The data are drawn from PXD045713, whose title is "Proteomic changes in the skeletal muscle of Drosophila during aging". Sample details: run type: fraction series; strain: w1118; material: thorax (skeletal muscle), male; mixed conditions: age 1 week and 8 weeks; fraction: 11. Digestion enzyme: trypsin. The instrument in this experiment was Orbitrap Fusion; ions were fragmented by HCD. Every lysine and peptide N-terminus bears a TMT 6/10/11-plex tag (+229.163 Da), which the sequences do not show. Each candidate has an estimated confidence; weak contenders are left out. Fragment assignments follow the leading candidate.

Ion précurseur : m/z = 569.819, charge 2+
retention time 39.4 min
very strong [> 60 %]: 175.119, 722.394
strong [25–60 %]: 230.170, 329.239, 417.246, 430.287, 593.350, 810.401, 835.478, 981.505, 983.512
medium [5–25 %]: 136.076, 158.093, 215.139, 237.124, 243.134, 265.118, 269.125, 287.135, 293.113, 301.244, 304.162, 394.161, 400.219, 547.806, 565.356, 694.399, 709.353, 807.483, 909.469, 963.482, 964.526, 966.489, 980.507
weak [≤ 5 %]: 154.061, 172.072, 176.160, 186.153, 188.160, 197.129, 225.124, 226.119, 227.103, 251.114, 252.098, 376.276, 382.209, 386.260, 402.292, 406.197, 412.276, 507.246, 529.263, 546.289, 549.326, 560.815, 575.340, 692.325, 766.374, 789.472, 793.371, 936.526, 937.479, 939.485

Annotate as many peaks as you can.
{"175.119": "y1", "304.162": "y2", "417.246": "y3", "546.289": "y4", "709.353": "y5", "810.401": "y6", "329.239": "b1", "430.287": "b2", "593.350": "b3", "722.394": "b4", "835.478": "b5", "964.526": "b6", "158.093": "y1-NH3", "287.135": "y2-NH3", "400.219": "y3-NH3", "529.263": "y4-NH3", "692.325": "y5-NH3", "793.371": "y6-NH3", "412.276": "b2-H2O", "575.340": "b3-H2O", "301.244": "a1", "402.292": "a2", "565.356": "a3", "694.399": "a4", "807.483": "a5", "936.526": "a6", "560.815": "precursor-H2O^2", "215.139": "int(EL-CO)", "225.124": "int(EL-H2O)", "237.124": "int(TY-CO)", "243.134": "int(EL)", "265.118": "int(TY)", "293.113": "int(YE)", "394.161": "int(TYE)", "406.197": "int(YEL)", "507.246": "int(TYEL)", "136.076": "imm(Y)", "230.170": "intact tag"}

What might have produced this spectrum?
VTYELER
Match confidence: 0.99

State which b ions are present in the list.
b1, b2, b3, b4, b5 and b6.

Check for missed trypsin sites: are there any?
No site was missed.